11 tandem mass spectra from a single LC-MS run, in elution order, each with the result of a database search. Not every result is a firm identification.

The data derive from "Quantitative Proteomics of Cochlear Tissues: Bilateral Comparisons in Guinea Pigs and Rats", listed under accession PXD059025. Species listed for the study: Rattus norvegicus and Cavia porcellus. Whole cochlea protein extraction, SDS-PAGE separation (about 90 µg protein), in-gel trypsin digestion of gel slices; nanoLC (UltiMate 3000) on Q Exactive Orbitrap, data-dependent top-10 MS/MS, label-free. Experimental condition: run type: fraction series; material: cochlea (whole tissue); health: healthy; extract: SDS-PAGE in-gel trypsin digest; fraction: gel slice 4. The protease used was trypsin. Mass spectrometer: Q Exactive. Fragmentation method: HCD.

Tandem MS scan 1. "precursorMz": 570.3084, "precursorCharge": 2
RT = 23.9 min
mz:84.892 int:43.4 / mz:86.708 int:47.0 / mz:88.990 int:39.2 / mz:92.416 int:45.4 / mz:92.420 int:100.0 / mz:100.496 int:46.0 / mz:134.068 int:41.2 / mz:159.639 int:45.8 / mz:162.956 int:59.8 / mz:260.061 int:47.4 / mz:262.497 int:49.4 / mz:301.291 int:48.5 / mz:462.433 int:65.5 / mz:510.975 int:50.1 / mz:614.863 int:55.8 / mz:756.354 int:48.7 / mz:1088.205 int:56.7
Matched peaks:
756.354	y8
Candidate: RARPDSAPGGR (confidence 60%)

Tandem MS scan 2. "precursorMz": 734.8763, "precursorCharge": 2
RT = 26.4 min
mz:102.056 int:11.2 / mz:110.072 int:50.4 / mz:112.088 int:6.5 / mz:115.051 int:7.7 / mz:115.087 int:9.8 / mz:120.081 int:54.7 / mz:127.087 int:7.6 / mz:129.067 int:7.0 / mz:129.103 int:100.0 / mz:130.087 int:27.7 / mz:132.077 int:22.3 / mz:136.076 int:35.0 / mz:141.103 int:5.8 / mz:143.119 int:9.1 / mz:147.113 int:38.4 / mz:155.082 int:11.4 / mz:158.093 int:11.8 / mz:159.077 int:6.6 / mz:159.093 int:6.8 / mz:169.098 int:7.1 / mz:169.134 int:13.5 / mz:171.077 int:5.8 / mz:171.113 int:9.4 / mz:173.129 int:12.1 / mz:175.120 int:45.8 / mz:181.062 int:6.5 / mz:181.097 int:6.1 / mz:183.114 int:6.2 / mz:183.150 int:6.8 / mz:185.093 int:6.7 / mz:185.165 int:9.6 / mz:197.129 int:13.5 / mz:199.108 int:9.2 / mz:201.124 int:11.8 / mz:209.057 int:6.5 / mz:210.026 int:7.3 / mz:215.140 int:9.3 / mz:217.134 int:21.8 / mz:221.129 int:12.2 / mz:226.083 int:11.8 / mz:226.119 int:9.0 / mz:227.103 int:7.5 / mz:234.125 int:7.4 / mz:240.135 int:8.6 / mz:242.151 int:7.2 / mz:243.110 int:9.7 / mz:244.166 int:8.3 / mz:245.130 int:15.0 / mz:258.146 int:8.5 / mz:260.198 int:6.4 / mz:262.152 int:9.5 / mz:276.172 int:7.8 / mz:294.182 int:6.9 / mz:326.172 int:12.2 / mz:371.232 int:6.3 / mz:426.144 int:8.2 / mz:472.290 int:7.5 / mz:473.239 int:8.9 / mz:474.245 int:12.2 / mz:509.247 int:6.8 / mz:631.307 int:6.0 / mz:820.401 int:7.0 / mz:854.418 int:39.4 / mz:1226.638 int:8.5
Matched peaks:
175.120	y1 +R
854.418	y7
1226.638	y10 +PFK
243.110	b2 +NQ
158.093	y1-NH3
226.083	b2-NH3
112.088	Imm-R-NH3
120.081	Imm-F
136.076	Imm-Y
Candidate: NQPFKPYNFSAR (confidence 90%)
Intensity explained: 25%; Residues the ladder does not order: N1-Q2, P3-K5, P6-A11

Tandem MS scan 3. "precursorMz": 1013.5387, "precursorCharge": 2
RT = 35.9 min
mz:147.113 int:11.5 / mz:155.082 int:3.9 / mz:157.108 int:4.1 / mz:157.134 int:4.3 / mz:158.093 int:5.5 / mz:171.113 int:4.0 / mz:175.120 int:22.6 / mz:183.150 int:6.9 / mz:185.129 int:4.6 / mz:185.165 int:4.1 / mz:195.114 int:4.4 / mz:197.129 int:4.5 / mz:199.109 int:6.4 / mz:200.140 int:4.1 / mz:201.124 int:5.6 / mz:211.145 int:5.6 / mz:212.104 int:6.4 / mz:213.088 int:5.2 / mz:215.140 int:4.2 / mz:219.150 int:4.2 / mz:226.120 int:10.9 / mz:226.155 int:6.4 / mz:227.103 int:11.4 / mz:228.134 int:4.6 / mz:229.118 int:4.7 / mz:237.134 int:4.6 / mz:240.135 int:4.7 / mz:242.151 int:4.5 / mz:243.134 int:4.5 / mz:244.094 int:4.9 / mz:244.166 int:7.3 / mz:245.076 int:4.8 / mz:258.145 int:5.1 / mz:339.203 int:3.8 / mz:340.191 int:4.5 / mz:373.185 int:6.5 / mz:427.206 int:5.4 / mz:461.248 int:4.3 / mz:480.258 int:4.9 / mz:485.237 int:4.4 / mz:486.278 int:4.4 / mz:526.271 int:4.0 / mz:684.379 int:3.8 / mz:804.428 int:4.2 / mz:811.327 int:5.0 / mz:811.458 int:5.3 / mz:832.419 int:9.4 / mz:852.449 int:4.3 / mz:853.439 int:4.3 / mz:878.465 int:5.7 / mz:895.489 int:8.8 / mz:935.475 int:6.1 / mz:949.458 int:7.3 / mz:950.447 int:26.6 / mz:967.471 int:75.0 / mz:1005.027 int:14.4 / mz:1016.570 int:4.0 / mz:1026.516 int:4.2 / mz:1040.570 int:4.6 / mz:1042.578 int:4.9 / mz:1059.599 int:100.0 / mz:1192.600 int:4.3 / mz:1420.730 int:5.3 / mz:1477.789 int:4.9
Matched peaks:
175.120	y1 +R
461.248	y5
1059.599	y10
480.258	b4
852.449	b7 +IC[Carbamidomethyl]V
967.471	b8 +D
157.108	y1-H2O
158.093	y1-NH3
1042.578	y10-NH3
237.134	b2-NH3
949.458	b8-H2O
950.447	b8-NH3
1005.027	parent-NH3++
171.113	internal IG
195.114	internal PP
199.109	internal PE-CO
213.088	internal DP
215.140	internal EI-CO
226.120	internal PQ
227.103	internal PE
228.134	internal IGG
243.134	internal EI
340.191	internal PEI
Candidate: RPPEIC[Carbamidomethyl]VDPQFIIGGATR (confidence 90%)
Intensity explained: 61%; Residues the ladder does not order: R1-E4, I5-V7, P9-I13, G14-T17

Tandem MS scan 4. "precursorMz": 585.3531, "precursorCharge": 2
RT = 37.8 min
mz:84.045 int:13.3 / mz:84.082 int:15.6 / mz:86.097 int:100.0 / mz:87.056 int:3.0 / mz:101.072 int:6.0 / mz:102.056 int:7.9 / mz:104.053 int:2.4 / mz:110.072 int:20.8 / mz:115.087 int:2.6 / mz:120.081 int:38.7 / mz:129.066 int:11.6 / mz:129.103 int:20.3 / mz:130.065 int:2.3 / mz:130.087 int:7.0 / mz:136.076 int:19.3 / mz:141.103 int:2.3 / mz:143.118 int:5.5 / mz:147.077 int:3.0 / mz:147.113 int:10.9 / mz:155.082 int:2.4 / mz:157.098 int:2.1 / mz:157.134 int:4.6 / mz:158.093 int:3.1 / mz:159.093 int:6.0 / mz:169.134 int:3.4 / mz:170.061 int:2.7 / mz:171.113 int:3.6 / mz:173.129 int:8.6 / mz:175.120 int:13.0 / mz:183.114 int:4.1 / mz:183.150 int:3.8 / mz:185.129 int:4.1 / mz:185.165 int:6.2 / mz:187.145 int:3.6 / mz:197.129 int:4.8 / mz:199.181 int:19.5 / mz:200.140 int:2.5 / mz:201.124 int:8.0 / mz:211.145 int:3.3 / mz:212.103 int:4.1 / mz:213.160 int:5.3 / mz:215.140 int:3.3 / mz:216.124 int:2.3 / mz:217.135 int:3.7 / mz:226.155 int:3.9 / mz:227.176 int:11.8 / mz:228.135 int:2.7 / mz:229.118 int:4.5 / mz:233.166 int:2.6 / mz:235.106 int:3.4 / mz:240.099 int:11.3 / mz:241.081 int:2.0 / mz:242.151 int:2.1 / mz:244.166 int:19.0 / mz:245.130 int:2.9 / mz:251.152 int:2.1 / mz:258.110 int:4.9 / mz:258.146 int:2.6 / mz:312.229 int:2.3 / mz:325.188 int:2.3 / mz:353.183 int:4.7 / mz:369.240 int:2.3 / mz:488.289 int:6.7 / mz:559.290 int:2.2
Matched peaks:
147.113	y1 +K
244.166	y2 +P
488.289	y4 +PF
258.110	b2 +EQ
129.103	y1-H2O
130.087	y1-NH3
226.155	y2-H2O
240.099	b2-H2O
241.081	b2-NH3
353.183	b3-H2O
102.056	a1
183.150	internal LP-CO
185.165	internal LV-CO
211.145	internal LP
213.160	internal LV
217.135	internal PF-CO
242.151	internal QL
245.130	internal PF
312.229	internal LVV
84.045	Imm-E-H2O
84.082	Imm-K-NH3
86.097	Imm-L/I
101.072	Imm-Q
120.081	Imm-F
Candidate: EQLVVLPFPK (confidence 90%)
Intensity explained: 58%; Residues the ladder does not order: E1-Q2, L3-L6, P7-F8

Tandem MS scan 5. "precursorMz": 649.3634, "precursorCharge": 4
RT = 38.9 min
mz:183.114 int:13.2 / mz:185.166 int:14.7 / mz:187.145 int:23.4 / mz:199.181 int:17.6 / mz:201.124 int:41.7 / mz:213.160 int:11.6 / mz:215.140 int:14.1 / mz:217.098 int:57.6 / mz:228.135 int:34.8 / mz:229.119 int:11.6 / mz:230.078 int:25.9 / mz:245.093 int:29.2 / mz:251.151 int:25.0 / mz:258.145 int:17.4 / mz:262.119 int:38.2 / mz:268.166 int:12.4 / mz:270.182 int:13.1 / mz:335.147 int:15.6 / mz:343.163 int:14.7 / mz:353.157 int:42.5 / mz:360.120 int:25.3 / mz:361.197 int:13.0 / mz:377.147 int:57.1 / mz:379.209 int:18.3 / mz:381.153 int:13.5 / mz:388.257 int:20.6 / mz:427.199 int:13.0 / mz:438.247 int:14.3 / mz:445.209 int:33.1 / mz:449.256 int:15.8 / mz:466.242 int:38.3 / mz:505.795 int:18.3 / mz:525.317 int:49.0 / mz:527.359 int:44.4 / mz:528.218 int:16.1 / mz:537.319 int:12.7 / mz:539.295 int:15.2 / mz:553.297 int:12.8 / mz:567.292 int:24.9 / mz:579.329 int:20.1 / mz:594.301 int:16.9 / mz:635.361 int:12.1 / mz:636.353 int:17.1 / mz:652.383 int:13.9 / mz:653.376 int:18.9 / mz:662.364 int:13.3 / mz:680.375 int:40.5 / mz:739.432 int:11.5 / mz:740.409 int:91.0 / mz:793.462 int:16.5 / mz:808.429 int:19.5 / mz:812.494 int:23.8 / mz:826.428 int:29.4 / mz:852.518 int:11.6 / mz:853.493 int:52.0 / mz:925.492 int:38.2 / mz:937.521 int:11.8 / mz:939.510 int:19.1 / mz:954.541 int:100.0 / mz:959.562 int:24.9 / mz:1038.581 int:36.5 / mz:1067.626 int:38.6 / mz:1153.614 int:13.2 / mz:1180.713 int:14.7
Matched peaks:
388.257	y3 +LQK
525.317	y4 +H
653.376	y5 +Q
740.409	y6 +S
853.493	y7 +L
954.541	y8 +T
1067.626	y9 +I
1180.713	y10 +L
262.119	b2 +FN
377.147	b3 +D
258.145	y2-NH3
636.353	y5-NH3
937.521	y8-NH3
245.093	b2-NH3
360.120	b3-NH3
270.182	internal GLV
335.147	internal SQH-H2O
343.163	internal NDL
353.157	internal SQH
379.209	internal QHL
381.153	internal GEGH
466.242	internal LSQH
Candidate: FNDLGEGHFKGLVLITLSQHLQK (confidence 90%)
Intensity explained: 45%; Residues the ladder does not order: F1-N2, L4-V13, L21-K23

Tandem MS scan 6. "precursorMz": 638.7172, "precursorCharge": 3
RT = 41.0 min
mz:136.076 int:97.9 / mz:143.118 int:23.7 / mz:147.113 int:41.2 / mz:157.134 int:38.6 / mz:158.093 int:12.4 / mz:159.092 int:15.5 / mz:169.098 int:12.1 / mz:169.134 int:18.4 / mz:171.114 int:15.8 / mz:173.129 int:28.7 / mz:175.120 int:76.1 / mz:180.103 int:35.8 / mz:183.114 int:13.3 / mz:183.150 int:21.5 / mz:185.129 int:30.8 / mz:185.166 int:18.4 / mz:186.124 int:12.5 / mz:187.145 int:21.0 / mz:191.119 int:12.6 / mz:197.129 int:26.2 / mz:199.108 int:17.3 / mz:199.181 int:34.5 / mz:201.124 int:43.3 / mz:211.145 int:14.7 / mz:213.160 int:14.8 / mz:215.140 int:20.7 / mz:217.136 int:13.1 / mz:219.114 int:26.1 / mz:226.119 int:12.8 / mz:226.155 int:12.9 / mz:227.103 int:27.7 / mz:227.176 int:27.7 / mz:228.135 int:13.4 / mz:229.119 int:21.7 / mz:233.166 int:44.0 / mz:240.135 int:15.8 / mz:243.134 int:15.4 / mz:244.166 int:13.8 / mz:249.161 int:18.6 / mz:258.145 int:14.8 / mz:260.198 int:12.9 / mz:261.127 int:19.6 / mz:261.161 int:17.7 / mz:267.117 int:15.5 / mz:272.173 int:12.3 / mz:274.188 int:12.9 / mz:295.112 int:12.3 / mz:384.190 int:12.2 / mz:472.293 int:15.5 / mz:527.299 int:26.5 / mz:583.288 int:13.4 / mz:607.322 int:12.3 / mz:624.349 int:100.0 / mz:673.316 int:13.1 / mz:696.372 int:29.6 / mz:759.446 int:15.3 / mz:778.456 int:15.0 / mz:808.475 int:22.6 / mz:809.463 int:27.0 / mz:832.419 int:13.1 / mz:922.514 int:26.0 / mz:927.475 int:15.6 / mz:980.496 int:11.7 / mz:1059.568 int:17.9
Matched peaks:
175.120	y1 +R
272.173	y2 +P
180.103	y3++ +S
527.299	y5 +PA
624.349	y6 +P
808.475	y8 +AL
185.129	b2 +AL
696.372	b8
158.093	y1-NH3
607.322	y6-NH3
157.134	a2
384.190	internal PSAQ
Candidate: ALPSAQAGALLLALPPASPR (confidence 90%)
Intensity explained: 28%; Residues the ladder does not order: A1-L2, P3-G8, A9-L12, A13-L14, P16-A17

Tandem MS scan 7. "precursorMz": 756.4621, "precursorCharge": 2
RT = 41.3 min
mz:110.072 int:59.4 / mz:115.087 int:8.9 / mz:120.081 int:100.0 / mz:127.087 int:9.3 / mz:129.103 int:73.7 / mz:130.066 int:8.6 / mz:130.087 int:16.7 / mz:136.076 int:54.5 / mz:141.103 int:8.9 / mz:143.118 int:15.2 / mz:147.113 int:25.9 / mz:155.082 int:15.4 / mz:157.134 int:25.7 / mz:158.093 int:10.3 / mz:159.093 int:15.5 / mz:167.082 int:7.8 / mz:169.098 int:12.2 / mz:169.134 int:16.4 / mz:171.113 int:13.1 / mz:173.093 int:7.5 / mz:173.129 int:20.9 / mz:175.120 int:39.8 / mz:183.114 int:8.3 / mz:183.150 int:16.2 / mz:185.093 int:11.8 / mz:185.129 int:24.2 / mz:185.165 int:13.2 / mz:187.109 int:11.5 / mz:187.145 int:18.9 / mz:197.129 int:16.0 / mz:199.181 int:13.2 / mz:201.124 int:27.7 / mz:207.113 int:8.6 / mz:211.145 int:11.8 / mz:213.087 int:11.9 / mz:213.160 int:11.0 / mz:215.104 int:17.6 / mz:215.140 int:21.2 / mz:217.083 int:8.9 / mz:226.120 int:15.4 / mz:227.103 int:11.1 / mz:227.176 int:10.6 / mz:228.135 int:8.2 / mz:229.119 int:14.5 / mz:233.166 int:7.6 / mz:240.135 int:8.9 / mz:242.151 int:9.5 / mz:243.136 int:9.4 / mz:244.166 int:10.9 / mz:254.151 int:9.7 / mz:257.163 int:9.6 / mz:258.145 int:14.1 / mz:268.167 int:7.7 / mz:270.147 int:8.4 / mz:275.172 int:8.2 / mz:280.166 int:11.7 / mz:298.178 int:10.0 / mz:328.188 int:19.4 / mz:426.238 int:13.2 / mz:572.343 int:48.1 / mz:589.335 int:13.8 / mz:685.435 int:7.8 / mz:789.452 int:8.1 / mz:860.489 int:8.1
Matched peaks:
147.113	y1 +K
275.172	y2 +Q
572.343	y5 +PSL
215.104	b2 +VD
328.188	b3 +I
129.103	y1-H2O
130.087	y1-NH3
257.163	y2-H2O
258.145	y2-NH3
187.109	a2
Candidate: VDILTSVVLPSLQK (confidence 90%)
Intensity explained: 22%; Residues the ladder does not order: V1-D2, L4-L9, P10-L12

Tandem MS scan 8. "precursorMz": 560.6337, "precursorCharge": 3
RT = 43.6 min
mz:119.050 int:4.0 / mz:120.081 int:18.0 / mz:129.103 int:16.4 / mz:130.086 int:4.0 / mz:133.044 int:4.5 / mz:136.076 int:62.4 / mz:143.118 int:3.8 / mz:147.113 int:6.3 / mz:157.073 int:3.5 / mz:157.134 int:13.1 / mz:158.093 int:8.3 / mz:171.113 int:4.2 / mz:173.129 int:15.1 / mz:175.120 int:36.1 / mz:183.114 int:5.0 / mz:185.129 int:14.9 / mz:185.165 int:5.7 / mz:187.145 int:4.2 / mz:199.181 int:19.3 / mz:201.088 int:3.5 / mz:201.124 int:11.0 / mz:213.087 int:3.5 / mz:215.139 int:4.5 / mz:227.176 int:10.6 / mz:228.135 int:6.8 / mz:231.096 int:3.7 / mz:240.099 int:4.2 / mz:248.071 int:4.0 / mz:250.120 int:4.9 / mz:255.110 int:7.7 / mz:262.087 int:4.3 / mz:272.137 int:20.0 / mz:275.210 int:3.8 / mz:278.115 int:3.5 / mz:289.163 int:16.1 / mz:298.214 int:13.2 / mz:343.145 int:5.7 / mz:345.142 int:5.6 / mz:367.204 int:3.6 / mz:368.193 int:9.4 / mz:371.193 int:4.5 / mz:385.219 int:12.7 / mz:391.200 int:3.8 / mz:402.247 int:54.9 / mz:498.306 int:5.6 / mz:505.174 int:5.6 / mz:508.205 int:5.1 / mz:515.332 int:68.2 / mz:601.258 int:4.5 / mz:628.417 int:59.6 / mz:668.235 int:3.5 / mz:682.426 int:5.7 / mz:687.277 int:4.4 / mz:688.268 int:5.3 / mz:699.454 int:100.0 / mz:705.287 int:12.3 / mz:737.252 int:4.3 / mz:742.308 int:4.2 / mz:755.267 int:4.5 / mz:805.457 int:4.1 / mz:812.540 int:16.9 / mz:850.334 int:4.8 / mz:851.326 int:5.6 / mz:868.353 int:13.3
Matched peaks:
175.120	y1 +R
289.163	y2 +N
402.247	y3 +L
515.332	y4 +I
628.417	y5 +L
699.454	y6 +A
812.540	y7 +L
201.124	b2 +LS
705.287	b6
868.353	b7 +Y
158.093	y1-NH3
272.137	y2-NH3
385.219	y3-NH3
498.306	y4-NH3
682.426	y6-NH3
183.114	b2-H2O
343.145	b3-H2O
687.277	b6-H2O
688.268	b6-NH3
851.326	b7-NH3
173.129	a2
157.134	internal LA-CO
185.129	internal LA
199.181	internal LI-CO
213.087	internal TE-H2O
227.176	internal LI
228.135	internal LN
231.096	internal TE
248.071	internal SC[Carbamidomethyl]
250.120	internal NY-CO
262.087	internal C[Carbamidomethyl]T
278.115	internal NY
298.214	internal LAL
345.142	internal TEN
391.200	internal NYL
505.174	internal C[Carbamidomethyl]TEN
508.205	internal TENY
133.044	Imm-C(cam)
136.076	Imm-Y
Candidate: LSC[Carbamidomethyl]TENYLALILNR (confidence 99%)
Intensity explained: 83%; Residues the ladder does not order: L1-S2, C3-N6

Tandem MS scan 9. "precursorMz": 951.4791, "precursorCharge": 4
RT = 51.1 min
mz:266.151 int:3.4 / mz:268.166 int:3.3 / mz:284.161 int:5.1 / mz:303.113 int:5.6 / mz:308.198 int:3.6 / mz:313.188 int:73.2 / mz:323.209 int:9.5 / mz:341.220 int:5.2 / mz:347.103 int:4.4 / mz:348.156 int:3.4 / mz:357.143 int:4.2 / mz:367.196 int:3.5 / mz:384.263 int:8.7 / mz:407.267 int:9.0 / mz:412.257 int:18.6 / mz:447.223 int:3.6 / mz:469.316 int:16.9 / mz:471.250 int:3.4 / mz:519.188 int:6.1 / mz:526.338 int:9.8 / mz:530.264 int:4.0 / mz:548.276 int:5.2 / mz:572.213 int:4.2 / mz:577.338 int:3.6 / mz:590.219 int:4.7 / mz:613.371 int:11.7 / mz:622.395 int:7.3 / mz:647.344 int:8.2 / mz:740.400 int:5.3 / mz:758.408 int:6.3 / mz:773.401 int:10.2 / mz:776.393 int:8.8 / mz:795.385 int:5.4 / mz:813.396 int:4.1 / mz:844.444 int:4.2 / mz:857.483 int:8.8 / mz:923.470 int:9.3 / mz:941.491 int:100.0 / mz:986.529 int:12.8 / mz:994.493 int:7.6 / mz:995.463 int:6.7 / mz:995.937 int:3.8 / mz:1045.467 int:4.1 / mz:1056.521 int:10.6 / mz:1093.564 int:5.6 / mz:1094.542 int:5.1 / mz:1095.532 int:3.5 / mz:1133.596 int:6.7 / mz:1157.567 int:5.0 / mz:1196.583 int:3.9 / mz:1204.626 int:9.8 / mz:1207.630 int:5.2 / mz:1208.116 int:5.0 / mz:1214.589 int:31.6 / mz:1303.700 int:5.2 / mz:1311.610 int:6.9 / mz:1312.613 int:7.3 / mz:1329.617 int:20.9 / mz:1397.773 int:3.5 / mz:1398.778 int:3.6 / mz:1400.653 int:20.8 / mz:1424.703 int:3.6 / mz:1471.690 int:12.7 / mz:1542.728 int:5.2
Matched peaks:
469.316	y4
526.338	y5 +G
613.371	y6 +S
773.401	y7 +C[Carbamidomethyl]
844.444	y8 +A
941.491	y9 +P
471.250	y9++
1056.521	y10 +D
1157.567	y11 +T
1214.589	y12 +G
1329.617	y13 +D
1400.653	y14 +A
1471.690	y15 +A
1542.728	y16 +A
313.188	b3 +AQL
412.257	b4 +V
622.395	b6 +PL
1397.773	b13
1196.583	y12-H2O
1311.610	y13-H2O
384.263	a4
266.151	internal PVS-H2O
284.161	internal PVS
303.113	internal C[Carbamidomethyl]AA
308.198	internal PLP
323.209	internal PPK
341.220	internal QLV
347.103	internal DC[Carbamidomethyl]A
348.156	internal EFA
407.267	internal VPLP
447.223	internal VEFA
548.276	internal PVSTY
647.344	internal PVSTYV
1312.613	y13-H2O isotope
1398.778	b13 isotope
Candidate: AQLVPLPVSTYVEFAVVATDC[Carbamidomethyl]AAADGTDPAC[Carbamidomethyl]SGPPKK (confidence 90%)
Intensity explained: 74%; Residues the ladder does not order: A1-L3, P5-L6, P7-E13, F14-C21, P34-K37

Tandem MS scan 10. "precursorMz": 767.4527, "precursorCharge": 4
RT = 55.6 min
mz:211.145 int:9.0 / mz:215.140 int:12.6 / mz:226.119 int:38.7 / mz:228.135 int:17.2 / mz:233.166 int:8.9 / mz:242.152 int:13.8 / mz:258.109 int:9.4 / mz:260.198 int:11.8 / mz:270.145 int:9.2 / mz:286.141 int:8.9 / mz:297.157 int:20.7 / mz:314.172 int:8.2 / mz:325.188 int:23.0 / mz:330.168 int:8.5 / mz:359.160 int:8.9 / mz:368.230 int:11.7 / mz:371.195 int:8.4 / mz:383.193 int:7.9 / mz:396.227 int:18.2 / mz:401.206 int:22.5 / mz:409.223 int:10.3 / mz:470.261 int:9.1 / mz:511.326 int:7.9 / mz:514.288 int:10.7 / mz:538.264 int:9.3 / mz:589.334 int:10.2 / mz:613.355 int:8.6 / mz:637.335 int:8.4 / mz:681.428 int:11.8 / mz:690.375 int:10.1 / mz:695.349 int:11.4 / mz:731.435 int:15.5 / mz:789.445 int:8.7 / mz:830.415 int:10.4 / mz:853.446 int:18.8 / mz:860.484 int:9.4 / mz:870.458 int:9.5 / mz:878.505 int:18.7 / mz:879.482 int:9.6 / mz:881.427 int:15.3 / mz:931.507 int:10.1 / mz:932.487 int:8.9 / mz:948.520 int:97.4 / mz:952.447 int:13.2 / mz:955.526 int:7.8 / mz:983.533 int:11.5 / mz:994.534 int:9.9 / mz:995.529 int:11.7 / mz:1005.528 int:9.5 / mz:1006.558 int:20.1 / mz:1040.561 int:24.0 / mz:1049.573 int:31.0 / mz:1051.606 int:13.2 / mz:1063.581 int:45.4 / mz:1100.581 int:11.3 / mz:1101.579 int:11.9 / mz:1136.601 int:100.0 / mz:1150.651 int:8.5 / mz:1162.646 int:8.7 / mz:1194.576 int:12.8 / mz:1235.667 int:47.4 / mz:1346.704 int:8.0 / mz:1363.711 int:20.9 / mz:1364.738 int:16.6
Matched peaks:
260.198	y2 +LK
731.435	y6
878.505	y7 +F
1006.558	y9 +GA
1063.581	y10 +G
1162.646	y11 +V
330.168	b3 +SLE
401.206	b4 +A
514.288	b5 +I
613.355	b6 +V
870.458	b8 +QE
983.533	b9 +I
860.484	y7-H2O
383.193	b4-H2O
853.446	b8-NH3
228.135	internal GVA
242.152	internal VAA
270.145	internal PTA
314.172	internal LEA
359.160	internal TEQ
371.195	internal QEI
470.261	internal IVQE
Candidate: SLEAIVQEIKPTALIGVAAVGGAFTEQILK (confidence 90%)
Intensity explained: 29%; Residues the ladder does not order: S1-E3, Q7-E8, K10-A19, G22-A23, T25-I28, L29-K30
Looks chimeric with: APQVSTPTLVEYAR, charge 2, m/z 766.42; its peaks: b3 297.157, b4 396.227, y3 409.223, y4 538.264, y5 637.335, y8 948.520, y10 1136.601, y11 1235.667

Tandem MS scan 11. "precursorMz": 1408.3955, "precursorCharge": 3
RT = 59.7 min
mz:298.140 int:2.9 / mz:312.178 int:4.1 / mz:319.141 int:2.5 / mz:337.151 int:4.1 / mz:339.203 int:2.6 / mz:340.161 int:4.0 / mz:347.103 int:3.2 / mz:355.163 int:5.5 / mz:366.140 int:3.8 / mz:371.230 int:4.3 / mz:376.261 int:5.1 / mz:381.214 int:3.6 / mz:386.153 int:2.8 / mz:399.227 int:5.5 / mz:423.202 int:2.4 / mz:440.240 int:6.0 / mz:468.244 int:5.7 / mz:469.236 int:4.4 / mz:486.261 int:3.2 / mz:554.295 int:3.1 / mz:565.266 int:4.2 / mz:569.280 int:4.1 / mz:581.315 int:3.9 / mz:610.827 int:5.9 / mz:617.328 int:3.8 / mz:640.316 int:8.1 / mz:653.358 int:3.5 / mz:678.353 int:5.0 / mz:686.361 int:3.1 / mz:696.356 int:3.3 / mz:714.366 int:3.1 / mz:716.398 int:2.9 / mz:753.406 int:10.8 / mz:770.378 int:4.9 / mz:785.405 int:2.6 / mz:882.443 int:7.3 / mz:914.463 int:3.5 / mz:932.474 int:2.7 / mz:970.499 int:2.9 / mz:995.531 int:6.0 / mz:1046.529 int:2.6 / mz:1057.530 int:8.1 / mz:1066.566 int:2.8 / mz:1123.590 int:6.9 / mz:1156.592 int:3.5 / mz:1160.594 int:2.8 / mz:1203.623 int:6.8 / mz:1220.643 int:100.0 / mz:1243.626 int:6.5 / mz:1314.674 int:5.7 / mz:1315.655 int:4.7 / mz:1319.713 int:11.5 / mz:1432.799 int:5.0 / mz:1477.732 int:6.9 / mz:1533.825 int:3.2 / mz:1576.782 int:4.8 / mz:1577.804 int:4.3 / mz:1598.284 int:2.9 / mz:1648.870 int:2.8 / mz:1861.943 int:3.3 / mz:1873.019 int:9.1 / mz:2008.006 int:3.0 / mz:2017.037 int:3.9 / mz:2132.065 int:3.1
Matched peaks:
312.178	y2 +HR
440.240	y3 +Q
569.280	y4 +E
640.316	y5 +A
753.406	y6 +L
882.443	y7 +E
995.531	y8 +L
1066.566	y9 +A
1123.590	y10 +G
1220.643	y11 +P
610.827	y11++
1319.713	y12 +V
1432.799	y13 +L
1533.825	y14 +T
1873.019	y17 +PQN
2017.037	y19 +GS
714.366	b7
932.474	b9 +FA
1203.623	y11-NH3
1057.530	y20-NH3++
298.140	b3-H2O
696.356	b7-H2O
914.463	b9-H2O
339.203	internal PGAL
340.161	internal PQN
347.103	internal EGC[Carbamidomethyl]
371.230	internal VASI
399.227	internal PSTL
468.244	internal PGALE
554.295	internal PQNTL
617.328	internal PSTLFA
Candidate: EVSPSTLFAVASILEGC[Carbamidomethyl]AFLNGSPQNTLVPGALELAEQHR (confidence 90%)
Intensity explained: 67%; Residues the ladder does not order: E1-L7, F8-A9, V10-N21, G22-S23, P24-N26, H39-R40